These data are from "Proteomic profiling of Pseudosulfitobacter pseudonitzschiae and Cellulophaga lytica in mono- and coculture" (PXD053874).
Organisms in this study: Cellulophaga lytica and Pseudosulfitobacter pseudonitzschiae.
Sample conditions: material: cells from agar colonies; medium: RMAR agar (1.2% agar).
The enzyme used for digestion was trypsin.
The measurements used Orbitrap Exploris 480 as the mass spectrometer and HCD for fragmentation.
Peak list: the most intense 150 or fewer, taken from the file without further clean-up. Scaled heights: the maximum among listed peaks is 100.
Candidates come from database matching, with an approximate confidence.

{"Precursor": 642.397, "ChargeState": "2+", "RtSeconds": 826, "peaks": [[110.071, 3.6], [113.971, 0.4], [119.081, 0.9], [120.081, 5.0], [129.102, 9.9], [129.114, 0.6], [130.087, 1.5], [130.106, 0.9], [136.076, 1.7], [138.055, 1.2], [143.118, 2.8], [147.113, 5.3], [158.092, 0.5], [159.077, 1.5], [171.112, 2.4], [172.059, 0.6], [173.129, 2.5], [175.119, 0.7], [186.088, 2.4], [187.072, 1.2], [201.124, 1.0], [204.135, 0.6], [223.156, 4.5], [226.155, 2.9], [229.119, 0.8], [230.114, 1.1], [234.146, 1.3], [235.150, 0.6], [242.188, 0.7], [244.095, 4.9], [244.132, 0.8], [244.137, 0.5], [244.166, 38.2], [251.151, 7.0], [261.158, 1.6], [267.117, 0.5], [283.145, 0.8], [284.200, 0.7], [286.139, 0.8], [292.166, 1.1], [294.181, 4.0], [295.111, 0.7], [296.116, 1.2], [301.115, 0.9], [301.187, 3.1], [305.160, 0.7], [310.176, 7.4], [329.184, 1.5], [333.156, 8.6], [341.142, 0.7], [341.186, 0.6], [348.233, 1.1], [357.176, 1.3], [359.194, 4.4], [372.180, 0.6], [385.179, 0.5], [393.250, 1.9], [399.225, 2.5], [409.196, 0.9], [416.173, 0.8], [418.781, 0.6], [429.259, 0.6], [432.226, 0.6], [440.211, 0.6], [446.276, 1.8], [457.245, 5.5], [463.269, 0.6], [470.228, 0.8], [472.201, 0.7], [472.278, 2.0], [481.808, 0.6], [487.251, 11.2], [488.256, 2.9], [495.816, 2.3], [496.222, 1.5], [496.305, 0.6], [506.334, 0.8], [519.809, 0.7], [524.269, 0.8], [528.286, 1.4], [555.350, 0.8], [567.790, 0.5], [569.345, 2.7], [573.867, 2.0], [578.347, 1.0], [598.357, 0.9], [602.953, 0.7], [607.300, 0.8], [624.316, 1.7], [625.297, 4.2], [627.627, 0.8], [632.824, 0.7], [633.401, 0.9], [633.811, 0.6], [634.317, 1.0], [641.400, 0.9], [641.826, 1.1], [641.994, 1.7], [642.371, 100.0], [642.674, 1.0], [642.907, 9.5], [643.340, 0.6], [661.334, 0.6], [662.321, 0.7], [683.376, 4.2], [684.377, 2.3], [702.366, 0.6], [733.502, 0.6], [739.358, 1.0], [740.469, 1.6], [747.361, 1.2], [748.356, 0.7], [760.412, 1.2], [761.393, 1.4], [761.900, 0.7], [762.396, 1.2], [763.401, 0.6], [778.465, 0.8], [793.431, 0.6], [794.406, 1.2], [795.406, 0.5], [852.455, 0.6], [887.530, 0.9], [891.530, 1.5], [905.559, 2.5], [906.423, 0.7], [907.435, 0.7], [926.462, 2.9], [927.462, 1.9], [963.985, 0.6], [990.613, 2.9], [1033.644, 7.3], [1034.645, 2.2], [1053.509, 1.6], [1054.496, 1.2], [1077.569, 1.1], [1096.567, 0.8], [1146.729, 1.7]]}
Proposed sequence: HLKGDKVIVFK - 99%
Theoretical neutral mass: 1282.7761 Da
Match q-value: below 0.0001
Order not shown by the fragments: G4-D5, K6-V7
Peak annotations: 147.113 (y(1)), 294.181 (y(2)), 393.250 (y(3)), 506.334 (y(4)), 733.502 (y(6)), 905.559 (y(8)), 1033.644 (y(9)), 1146.729 (y(10)), 573.867 (y(10)++), 251.151 (b(2)), 778.465 (b(7)), 446.276 (b(8)++), 990.613 (b(9)), 495.816 (b(9)++), 569.345 (b(10)++), 129.102 (y(1)-H2O), 130.087 (y(1)-NH3), 887.530 (y(8)-H2O), 223.156 (a(2)), 633.401 (parent-H2O++), 110.071 (Imm-H), 120.081 (Imm-F), 130.106 (y(1)-H2O M+1), 1034.645 (y(9) M+1)